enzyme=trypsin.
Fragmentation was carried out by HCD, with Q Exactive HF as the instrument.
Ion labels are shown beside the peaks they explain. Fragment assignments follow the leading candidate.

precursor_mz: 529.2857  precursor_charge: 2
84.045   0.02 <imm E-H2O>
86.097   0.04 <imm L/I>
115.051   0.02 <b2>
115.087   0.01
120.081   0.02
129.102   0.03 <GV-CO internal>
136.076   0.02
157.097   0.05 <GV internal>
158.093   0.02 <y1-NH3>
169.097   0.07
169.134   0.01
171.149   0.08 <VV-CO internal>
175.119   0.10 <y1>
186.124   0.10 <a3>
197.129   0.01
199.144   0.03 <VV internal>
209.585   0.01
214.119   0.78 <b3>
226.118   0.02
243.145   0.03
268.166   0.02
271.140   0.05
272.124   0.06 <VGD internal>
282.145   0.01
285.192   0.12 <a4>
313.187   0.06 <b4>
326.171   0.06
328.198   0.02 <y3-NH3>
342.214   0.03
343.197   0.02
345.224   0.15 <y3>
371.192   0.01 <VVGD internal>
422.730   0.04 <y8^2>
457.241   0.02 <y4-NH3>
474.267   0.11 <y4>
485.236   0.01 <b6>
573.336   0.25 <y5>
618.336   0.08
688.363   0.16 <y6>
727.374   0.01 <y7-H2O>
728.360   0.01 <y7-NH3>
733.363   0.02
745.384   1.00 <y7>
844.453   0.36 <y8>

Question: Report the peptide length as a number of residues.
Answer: Length: 11 residues.

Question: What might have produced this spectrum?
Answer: GGVVGDVEGLR
Chance of being right: 99%
Lower-ranked matches: n/a

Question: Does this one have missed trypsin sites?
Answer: Missed sites: 0.

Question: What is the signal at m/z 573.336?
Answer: m/z 573.336, ion y5, the last 5 residues (VEGLR), charge 1+.

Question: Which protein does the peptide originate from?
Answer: Small ribosomal subunit protein bS1B (rps1b, P74142), residues 129 to 139.